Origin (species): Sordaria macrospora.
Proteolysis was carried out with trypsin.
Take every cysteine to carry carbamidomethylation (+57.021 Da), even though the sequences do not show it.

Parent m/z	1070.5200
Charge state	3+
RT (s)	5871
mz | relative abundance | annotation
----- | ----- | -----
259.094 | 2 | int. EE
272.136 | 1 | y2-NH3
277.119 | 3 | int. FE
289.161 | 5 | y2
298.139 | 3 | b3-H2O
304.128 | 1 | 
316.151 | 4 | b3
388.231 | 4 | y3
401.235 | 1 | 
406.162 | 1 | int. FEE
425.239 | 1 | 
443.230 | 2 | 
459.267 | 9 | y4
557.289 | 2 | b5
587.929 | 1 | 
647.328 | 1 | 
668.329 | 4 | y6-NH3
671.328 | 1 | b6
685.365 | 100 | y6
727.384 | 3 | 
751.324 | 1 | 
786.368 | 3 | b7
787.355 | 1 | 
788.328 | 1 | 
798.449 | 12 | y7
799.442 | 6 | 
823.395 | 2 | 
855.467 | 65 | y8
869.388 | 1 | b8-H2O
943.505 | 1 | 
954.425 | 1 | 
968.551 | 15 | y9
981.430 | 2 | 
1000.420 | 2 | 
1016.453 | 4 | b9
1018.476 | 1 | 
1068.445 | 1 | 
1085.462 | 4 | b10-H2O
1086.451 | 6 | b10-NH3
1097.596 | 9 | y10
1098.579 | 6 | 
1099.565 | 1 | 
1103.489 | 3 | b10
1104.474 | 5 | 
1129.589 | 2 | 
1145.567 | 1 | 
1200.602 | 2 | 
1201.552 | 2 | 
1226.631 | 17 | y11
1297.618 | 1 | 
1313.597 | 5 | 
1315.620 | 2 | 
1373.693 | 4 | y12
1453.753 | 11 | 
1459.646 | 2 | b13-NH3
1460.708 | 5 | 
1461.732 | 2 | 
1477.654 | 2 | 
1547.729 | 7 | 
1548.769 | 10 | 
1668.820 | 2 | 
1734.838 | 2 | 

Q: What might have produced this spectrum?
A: LSDLQNDTESPLYSVSSFEELGLPEAVNR
How sure: confident
Alternative assignments: none

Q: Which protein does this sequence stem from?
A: RNA helicase (SMACR_03227, A0A8S8ZZ79), residues 59 to 87.

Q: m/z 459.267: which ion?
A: The peak at m/z 459.267 is y4: the last 4 residues (AVNR), charge 1+.

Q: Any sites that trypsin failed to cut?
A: None present.